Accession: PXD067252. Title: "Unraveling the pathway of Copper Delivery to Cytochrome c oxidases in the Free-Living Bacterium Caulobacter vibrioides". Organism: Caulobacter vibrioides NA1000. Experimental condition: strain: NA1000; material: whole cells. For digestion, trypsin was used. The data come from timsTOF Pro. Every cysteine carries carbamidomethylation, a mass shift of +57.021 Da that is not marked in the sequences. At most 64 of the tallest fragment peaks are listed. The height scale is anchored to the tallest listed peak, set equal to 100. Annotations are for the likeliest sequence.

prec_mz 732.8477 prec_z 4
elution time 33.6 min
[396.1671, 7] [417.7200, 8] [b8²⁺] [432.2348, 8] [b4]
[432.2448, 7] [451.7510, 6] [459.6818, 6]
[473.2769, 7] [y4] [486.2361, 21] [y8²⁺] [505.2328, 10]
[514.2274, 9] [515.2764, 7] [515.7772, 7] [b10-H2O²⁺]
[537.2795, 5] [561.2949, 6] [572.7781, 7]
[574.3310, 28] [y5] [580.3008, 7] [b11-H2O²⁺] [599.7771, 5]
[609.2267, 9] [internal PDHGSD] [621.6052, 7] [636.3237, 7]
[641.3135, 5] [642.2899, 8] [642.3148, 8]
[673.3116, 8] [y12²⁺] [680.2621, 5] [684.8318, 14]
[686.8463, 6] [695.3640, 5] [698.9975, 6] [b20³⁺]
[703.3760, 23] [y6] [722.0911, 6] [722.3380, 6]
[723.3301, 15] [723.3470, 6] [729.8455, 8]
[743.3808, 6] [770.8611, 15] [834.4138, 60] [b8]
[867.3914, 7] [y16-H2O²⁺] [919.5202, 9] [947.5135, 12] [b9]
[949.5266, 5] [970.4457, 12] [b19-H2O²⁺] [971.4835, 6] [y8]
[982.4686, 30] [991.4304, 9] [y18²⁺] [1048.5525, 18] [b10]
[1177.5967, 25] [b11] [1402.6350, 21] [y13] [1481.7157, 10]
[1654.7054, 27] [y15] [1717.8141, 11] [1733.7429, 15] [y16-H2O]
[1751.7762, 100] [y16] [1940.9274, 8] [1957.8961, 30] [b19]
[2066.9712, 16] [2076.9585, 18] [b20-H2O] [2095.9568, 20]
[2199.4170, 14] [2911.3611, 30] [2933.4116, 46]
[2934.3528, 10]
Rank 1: GAFRPTFGLTEPDHGSDATHMETQAVR 99%
Modified residues: none
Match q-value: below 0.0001
Source protein: Acyl-CoA dehydrogenase (CCNA_03567, A0A0H3CCJ4)
Residues: 148-174
Taxon: Caulobacter vibrioides
Observed mass: 2927.362 Da